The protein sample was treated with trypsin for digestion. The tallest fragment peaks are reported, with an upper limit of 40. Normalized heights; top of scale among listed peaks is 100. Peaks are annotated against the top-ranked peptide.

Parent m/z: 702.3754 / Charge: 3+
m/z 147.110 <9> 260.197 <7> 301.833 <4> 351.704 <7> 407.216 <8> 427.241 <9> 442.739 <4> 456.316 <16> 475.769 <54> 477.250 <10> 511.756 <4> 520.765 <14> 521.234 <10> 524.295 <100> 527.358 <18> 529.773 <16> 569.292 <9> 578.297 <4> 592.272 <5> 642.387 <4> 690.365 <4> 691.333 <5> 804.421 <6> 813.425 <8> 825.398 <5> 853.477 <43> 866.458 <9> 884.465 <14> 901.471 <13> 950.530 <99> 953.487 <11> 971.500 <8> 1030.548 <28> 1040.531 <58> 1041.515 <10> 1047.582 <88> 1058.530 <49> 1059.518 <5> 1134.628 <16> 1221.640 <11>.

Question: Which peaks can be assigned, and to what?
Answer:
147.110	y(1)
260.197	y(2)
456.316	y(4)
527.358	y(5)
642.387	y(6)
853.477	y(8)
427.241	y(8)++
950.530	y(9)
475.769	y(9)++
1047.582	y(10)
524.295	y(10)++
1134.628	y(11)
1221.640	y(12)
813.425	b(8)
407.216	b(8)++
884.465	b(9)
442.739	b(9)++
971.500	b(10)
1058.530	b(11)
529.773	b(11)++
578.297	b(12)++
825.398	b(17)++
1030.548	y(10)-NH3
866.458	b(9)-H2O
953.487	b(10)-H2O
477.250	b(10)-H2O++
1040.531	b(11)-H2O
1041.515	b(11)-NH3
520.765	b(11)-H2O++
569.292	b(12)-H2O++
521.234	internal PPPND
592.272	internal PPPNDA

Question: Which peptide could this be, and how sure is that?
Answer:
  KRGGQGTQASSPPPNDAPVIK: 0.99

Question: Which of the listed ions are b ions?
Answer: b8, b9, b10, b11, b12 and b17.

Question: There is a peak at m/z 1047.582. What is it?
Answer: At m/z 1047.582: y(10), corresponding to the last 10 residues (PPPNDAPVIK), charge 1+.

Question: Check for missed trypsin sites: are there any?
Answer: 2 skipped, after K1 and R2.

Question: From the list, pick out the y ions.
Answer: y1, y2, y4, y5, y6, y8, y9, y10, y11 and y12.